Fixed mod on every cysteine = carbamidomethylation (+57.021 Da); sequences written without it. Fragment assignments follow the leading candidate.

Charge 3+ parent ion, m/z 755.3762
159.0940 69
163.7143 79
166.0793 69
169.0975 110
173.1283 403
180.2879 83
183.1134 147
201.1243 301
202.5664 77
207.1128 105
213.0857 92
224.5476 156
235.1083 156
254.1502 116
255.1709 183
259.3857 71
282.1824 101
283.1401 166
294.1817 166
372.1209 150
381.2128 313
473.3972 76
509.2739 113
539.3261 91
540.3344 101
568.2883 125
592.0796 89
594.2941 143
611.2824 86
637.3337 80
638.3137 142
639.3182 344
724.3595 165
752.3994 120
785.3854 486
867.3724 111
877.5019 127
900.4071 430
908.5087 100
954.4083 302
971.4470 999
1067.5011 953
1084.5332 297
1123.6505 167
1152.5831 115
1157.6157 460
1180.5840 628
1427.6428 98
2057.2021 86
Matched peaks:
294.1817: y2
381.2128: y3
509.2739: y4
638.3137: y5
785.3854: y6
900.4071: y7
971.4470: y8
1084.5332: y9
201.1243: b2
724.3595: b7
1067.5011: b10
1180.5840: b11
954.4083: y8-NH3
183.1134: b2-H2O
282.1824: b3-H2O
173.1283: a2
1152.5831: a11
207.1128: internal SF-CO
235.1083: internal SF
Assignment: ISVGTEHIDDIIADFEQSFK - 0.99
PTMs: none | Elemental formula: C101H154N24O35 | Monoisotopic mass: 2263.1008 Da | Explained intensity: 62% | Cleavages seen: 11 of 19 | From protein: O-acetylhomoserine aminocarboxypropyltransferase (SMACR_02379, A0A8S8ZSU4) | Protein's organism: Sordaria macrospora | Residues the ladder does not order: I1-S2, V3-H7, I8-D10, F19-K20

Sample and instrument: Organism of origin: Sordaria macrospora. Experimental condition: genotype: wild type; medium: SWG medium. The protease used was trypsin. The fragmentation method was HCD, and the measurements were made on Q Exactive HF.